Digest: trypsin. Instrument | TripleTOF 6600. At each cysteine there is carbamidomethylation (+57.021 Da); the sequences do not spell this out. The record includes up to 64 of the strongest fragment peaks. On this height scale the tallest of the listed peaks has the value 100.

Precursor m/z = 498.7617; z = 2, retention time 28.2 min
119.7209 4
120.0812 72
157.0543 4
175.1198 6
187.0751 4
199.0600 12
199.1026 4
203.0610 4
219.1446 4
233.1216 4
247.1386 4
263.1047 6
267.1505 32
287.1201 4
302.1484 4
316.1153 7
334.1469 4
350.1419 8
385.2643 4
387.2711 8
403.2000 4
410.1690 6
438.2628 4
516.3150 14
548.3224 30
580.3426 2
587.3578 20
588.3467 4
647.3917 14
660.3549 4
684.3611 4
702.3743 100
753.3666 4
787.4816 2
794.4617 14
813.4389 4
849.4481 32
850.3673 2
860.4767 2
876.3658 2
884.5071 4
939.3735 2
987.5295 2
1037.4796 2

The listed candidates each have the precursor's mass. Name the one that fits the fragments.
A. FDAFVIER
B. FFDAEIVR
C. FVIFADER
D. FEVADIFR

B, FFDAEIVR. Looking at matched b and y ions, we get 4 for A, 7 for B, 2 for C and 2 for D.

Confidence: 99%
Labelled peaks: y1+ (175.1198), y3+ (387.2711), y4+ (516.3150), y5+ (587.3578), y6+ (702.3743), y7+ (849.4481), b3+ (410.1690), y6-H2O+ (684.3611), a2+ (267.1505), internal-FD (263.1047), internal-DAE (316.1153), Imm-F (120.0812)